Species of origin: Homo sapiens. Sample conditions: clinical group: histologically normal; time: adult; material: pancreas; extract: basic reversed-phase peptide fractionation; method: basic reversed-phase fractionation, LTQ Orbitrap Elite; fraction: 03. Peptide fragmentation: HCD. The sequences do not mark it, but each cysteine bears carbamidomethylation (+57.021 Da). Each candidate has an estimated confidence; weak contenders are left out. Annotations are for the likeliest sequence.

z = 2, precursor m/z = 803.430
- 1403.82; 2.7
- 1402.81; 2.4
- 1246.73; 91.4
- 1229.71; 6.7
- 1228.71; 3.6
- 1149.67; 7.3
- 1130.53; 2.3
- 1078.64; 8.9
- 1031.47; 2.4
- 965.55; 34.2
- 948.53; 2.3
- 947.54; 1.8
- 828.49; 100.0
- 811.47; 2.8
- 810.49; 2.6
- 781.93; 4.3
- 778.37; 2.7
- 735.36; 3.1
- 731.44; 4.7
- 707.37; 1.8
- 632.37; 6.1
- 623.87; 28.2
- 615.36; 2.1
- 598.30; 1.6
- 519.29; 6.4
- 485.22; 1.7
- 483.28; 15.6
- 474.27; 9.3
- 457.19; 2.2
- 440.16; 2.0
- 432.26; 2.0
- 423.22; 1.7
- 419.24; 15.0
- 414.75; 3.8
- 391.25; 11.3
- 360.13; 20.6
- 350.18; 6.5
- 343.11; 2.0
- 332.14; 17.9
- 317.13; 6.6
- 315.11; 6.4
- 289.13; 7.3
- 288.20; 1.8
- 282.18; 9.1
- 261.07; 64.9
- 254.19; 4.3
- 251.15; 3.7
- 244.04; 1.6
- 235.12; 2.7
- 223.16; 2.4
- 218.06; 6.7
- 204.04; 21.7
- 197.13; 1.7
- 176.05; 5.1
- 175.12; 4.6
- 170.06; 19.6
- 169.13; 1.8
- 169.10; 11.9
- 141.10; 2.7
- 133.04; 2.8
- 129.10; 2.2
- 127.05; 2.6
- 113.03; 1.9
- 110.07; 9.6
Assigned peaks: 110.07 (immonium H); 133.04 (immonium C(cam)); 141.10 (PA-CO internal); 169.10 (PA internal); 169.13 (VP-CO internal); 175.12 (y1); 176.05 (a1); 197.13 (VP internal); 204.04 (b1); 223.16 (IH-CO internal); 235.12 (HP internal); 251.15 (IH internal); 261.07 (b2); 282.18 (PAI internal); 332.14 (a3); 360.13 (b3); 414.75 (y8(2+)); 419.24 (PAIH internal); 432.26 (y4); 457.19 (b4); 474.27 (y9-H2O(2+)); 483.28 (y9(2+)); 519.29 (y5); 615.36 (PAIHPV internal); 623.87 (y12(2+)); 632.37 (y6); 707.37 (b14-H2O(2+)); 731.44 (y7); 778.37 (b7); 810.49 (y8-H2O); 811.47 (y8-NH3); 828.49 (y8); 947.54 (y9-H2O); 948.53 (y9-NH3); 965.55 (y9); 1078.64 (y10); 1149.67 (y11); 1228.71 (y12-H2O); 1229.71 (y12-NH3); 1246.73 (y12); 1402.81 (y14); 1403.82 (y14 isotope)
Peptide matches:
* [+43.0058]-CGVPAIHPVLSGLSR [99%]
PTMs: carbamylation on the N-terminus
Calculated monoisotopic mass: 1604.8457 Da